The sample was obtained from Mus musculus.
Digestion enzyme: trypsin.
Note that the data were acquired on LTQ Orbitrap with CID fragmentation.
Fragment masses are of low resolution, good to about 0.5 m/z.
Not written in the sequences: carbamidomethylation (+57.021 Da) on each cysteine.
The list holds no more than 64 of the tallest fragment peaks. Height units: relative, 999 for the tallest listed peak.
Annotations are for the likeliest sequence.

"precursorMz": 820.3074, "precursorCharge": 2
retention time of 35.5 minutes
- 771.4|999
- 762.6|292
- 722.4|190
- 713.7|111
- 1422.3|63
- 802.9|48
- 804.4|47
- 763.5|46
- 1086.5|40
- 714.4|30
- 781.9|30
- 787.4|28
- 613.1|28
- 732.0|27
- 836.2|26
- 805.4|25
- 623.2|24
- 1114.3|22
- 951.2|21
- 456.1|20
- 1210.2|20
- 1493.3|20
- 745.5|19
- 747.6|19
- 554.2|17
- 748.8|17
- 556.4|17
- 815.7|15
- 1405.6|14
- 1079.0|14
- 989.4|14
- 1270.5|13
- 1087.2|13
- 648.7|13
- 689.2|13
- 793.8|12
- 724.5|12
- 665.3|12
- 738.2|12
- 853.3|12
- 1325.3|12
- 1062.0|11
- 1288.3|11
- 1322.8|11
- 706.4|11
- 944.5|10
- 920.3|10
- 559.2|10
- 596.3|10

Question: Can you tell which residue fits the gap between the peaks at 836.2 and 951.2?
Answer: The peaks are 115.0 apart, matching aspartate (D) with residue mass 115.0.

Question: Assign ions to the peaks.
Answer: 804.4 y7, 1086.5 y9 +S[Phospho]D, 762.6 y12^2 +RS[Phospho]D, 836.2 b6, 951.2 b7 +D, 1210.2 b9 +QM, 1422.3 b11 +LV, 787.4 y7-NH3, 1270.5 y11-H3PO4, 713.7 y12-H3PO4^2, 456.1 b4-H3PO4, 623.2 b5-H3PO4, 738.2 b6-H3PO4, 853.3 b7-H3PO4, 613.1 b10-H3PO4^2, 771.4 p-H3PO4^2, 805.4 y7 13C

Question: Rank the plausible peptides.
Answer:
1) DRS[Phospho]DS[Phospho]DDQMLVAK, high